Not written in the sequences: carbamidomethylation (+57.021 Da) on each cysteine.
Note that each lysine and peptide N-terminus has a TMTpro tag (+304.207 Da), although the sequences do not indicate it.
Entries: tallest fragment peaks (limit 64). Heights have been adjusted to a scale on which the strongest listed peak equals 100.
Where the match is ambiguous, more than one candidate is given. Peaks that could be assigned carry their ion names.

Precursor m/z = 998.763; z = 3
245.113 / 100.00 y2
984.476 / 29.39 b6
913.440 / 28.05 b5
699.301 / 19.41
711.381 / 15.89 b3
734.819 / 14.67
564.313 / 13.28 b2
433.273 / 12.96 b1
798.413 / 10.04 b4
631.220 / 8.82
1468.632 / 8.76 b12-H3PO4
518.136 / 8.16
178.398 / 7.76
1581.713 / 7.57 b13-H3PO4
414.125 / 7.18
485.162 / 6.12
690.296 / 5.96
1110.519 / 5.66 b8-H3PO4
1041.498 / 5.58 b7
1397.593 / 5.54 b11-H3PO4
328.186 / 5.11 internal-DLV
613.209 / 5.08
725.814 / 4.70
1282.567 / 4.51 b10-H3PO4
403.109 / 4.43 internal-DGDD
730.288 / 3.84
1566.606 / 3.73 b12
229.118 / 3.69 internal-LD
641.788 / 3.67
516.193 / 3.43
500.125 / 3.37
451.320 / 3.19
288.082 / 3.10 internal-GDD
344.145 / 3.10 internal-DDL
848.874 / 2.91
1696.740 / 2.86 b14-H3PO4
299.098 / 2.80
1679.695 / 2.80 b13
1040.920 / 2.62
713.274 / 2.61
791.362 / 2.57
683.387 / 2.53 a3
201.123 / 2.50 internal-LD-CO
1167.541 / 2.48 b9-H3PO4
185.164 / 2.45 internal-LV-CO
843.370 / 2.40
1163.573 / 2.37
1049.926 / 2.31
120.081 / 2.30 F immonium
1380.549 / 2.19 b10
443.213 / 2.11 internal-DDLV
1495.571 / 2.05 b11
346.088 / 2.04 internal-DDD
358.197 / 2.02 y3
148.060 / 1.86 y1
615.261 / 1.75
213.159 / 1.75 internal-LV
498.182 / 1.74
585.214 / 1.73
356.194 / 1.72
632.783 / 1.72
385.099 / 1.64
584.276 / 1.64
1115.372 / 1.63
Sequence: QMFSDAGS(+79.97)GDDALDGDDDLVIDIPE
Conf.: confident, 99%
Bond coverage: 14 of 24; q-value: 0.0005; Neutral mass: 2993.267 Da; Order not fixed by the main ion series: S8-D10, D14-D22

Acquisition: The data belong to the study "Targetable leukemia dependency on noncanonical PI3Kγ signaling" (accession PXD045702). The sample under study is from Homo sapiens. The sample: extract: phosphopeptide enrichment (Fe-NTA). Digestion protease: trypsin. Fragment spectra were generated by HCD and measured on Orbitrap Fusion Lumos.